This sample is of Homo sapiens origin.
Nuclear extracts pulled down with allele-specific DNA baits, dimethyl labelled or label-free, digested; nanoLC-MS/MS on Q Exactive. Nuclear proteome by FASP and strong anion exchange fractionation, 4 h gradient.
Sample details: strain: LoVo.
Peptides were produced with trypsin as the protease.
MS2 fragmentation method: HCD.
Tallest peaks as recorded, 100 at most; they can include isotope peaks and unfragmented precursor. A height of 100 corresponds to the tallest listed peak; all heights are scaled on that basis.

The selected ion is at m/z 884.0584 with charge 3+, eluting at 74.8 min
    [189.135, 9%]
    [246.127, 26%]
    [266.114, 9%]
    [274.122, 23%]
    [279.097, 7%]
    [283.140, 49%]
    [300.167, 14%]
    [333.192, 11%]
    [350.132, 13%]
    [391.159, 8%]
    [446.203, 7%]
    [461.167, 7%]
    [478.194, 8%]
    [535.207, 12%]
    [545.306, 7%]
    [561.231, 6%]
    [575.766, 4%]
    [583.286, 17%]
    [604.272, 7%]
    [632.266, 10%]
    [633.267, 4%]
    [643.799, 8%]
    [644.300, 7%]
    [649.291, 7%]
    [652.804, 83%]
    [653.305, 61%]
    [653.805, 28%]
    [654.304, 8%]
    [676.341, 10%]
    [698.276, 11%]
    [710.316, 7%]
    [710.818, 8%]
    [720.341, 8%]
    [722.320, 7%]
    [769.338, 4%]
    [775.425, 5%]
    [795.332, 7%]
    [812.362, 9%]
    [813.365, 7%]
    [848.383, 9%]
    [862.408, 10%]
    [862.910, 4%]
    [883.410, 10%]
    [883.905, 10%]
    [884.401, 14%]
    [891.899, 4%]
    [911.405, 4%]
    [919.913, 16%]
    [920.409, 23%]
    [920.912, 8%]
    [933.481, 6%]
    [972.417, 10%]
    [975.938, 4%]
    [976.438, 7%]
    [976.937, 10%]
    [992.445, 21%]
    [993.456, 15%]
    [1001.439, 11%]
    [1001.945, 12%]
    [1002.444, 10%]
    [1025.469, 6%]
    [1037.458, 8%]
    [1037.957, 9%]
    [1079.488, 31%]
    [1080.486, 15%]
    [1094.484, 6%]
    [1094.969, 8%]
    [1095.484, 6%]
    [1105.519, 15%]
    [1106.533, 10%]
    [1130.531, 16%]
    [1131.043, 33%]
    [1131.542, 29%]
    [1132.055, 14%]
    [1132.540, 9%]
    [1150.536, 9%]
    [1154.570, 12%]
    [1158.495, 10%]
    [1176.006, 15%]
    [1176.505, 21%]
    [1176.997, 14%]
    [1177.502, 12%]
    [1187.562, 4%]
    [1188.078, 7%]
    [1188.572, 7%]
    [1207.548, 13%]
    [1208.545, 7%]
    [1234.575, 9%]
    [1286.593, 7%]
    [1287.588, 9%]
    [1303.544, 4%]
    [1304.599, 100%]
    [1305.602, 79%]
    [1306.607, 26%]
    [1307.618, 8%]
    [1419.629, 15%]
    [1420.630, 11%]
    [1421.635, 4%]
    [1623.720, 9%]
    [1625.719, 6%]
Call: [+43.0058]-KQYDAYGSAGFDPGASGSQHSYWK
Confidence in the match: 99%
Elemental formula: C118H160N32O39 | Calculated monoisotopic mass: 2649.1520 Da | Matched intensity: 68% | Protein match: DnaJ homolog subfamily A member 3, mitochondrial (DNAJA3, Q96EY1) | Species: Homo sapiens | Observed mass: 2649.153 Da | Stretches of unproven order: K1-Q2, D4-A5, G7-A9, G10-F11, G17-Q19, S21-Y22, W23-K24
Interpreted peaks: 279.097 (int(YD)), 283.140 (b2-NH3+), 300.167 (b2+), 333.192 (y2+), 350.132 (int(YDA)), 391.159 (int(AGFD)), 446.203 (b3-NH3+), 478.194 (int(QYDA)), 561.231 (b4-NH3+), 575.766 (y10++), 583.286 (y4+), 604.272 (y11++), 632.266 (b5-NH3+), 633.267 (b5-NH3+ isotope), 643.799 (y12-H2O++), 644.300 (y12-H2O++ isotope), 649.291 (b5+), 652.804 (y12++), 653.305 (y12++ isotope), 653.805 (y12++ 2nd isotope), 654.304 (y12++ 3rd isotope), 710.316 (y13++), 710.818 (y13++ isotope), 720.341 (y5+), 722.320 (b13++), 795.332 (b6-NH3+), 812.362 (b6+), 813.365 (b6+ isotope), 911.405 (y18-NH3++), 919.913 (y18++), 920.409 (y18++ isotope), 920.912 (y18++ 2nd isotope), 992.445 (y8+), 993.456 (y8+ isotope), 1001.439 (y19++), 1001.945 (y19++ isotope), 1002.444 (y19++ 2nd isotope), 1079.488 (y9+), 1080.486 (y9+ isotope), 1094.484 (y21++), 1150.536 (y10+), 1176.006 (y22++), 1176.505 (y22++ isotope), 1176.997 (y22++ 2nd isotope), 1177.502 (y22++ 3rd isotope), 1207.548 (y11+), 1208.545 (y11+ isotope), 1286.593 (y12-H2O+), 1287.588 (y12-NH3+), 1304.599 (y12+), 1305.602 (y12+ isotope), 1306.607 (y12+ 2nd isotope), 1307.618 (y12+ 3rd isotope), 1419.629 (y13+), 1420.630 (y13+ isotope), 1421.635 (y13+ 2nd isotope), 1623.720 (y15+)